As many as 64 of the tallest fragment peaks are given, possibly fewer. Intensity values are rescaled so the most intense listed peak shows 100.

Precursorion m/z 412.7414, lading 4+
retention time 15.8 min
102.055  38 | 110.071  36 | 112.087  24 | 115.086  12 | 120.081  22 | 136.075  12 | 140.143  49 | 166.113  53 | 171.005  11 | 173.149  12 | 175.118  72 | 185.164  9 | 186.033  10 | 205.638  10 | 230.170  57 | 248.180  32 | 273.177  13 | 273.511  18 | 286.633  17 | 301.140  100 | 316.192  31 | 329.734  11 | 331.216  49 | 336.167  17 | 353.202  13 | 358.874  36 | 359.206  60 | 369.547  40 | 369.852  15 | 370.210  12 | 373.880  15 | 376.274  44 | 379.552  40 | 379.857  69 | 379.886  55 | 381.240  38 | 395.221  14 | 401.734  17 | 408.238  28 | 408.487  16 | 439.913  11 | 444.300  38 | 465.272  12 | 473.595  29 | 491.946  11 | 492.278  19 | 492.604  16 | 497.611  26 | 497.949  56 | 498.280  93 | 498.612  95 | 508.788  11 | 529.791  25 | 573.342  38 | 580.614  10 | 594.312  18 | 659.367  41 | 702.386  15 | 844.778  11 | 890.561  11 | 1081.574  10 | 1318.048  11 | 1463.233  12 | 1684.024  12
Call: [TMT6plex]-TLEEEK[TMT6plex]ERR
Estimated confidence: confident, 99%
Formula: C64[13C]8H124N18[15N]2O23
Calculated monoisotopic mass: 1646.9357 Da
Error: +0.5 ppm
Cleavages seen: 7 of 8
Source protein: FAS-associated factor 2 (faf2, B3DID0)
Location: 338-346
Organism: Danio rerio
Precursor neutral mass: 1646.936 Da
Ions assigned: 175.118 -> y1, 166.113 -> y2²⁺, 273.177 -> y4³⁺, 316.192 -> y5³⁺, 359.206 -> y6³⁺, 439.913 -> y8³⁺, 331.216 -> b1, 444.300 -> b2, 573.342 -> b3, 702.386 -> b4, 659.367 -> b7²⁺, 491.946 -> b8³⁺, 465.272 -> y5-NH3²⁺, 529.791 -> y6-NH3²⁺, 594.312 -> y7-NH3²⁺, 408.238 -> precursor-H2O⁴⁺, 408.487 -> precursor-NH3⁴⁺, 102.055 -> imm. E, 112.087 -> imm. R-NH3, 230.170 -> cleaved tag, 492.278 -> b8³⁺ M+1

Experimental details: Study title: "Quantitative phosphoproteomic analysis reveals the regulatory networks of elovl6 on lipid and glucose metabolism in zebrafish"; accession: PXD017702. The sample was taken from Danio rerio. Conditions of this sample: material: liver; extract: IMAC phosphopeptide enrichment; tmt mix: wild type and elovl6 knockout livers. Proteins were digested with trypsin. Instrument: Q Exactive Plus; fragmentation: HCD.